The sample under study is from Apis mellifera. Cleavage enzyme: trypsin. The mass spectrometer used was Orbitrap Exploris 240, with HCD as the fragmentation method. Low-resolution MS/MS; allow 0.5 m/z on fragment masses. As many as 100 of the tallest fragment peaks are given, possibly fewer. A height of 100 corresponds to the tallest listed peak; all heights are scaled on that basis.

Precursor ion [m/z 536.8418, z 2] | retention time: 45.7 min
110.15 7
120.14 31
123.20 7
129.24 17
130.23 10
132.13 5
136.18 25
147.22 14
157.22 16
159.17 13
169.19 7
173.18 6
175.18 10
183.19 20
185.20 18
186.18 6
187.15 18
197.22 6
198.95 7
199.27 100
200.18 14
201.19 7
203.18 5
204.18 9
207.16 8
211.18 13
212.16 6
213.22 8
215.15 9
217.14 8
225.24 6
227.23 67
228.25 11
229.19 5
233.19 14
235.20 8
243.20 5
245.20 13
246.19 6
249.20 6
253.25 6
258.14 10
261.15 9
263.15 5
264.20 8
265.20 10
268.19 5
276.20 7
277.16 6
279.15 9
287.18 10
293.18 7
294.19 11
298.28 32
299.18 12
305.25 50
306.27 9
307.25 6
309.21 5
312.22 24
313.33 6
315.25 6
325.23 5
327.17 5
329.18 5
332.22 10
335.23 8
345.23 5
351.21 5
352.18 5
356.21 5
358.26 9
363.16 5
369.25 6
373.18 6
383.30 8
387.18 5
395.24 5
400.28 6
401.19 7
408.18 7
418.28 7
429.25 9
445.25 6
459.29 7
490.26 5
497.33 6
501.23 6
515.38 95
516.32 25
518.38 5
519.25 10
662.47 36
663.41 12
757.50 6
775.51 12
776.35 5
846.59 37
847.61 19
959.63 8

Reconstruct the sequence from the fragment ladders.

Given a precursor m/z of 536.8418 and a charge of 2+, the neutral mass equals 1071.669 Da.

Reading the y ions from the C-terminus, with water plus a proton (19.018) as the start:
y1 147.22: +128.20 = K/Q
y2 204.18: +56.96 = G
y3 305.25: +101.07 = T
y4 418.28: +113.03 = L/I
y5 515.38: +97.10 = P
y6 662.47: +147.09 = F
y7 775.51: +113.04 = L/I
y8 846.59: +71.08 = A
y9 959.63: +113.04 = L/I
MH+ exceeds the last y ion by 113.05, corresponding to L/I

b ladder as read from the N-terminus, with a proton (1.007) as the base:
b2 227.23: +226.22 = a gap that may be E + P, or L/I + L/I (this step gives no order)
b3 298.28: +71.05 = A

ILALFPITGK is the matched peptide, and its calculated mass is 1071.669 Da. Note that the steps do not separate L from I or K from Q.

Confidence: 99%
Fragment matches: {"y1+": 147.22, "y2+": 204.18, "y3+": 305.25, "y4+": 418.28, "y5+": 515.38, "y6+": 662.47, "y7+": 775.51, "y8+": 846.59, "y9+": 959.63, "b2+": 227.23, "b3+": 298.28, "y1-H2O+": 129.24, "y2-NH3+": 187.15, "y3-H2O+": 287.18, "y4-H2O+": 400.28, "y5-H2O+": 497.33, "y7-H2O+": 757.50, "a2+": 199.27, "a4+": 383.30, "imm(F)": 120.14, "y5+ isotope": 516.32, "y6+ isotope": 663.41, "y7+ isotope": 776.35, "y8+ isotope": 847.61}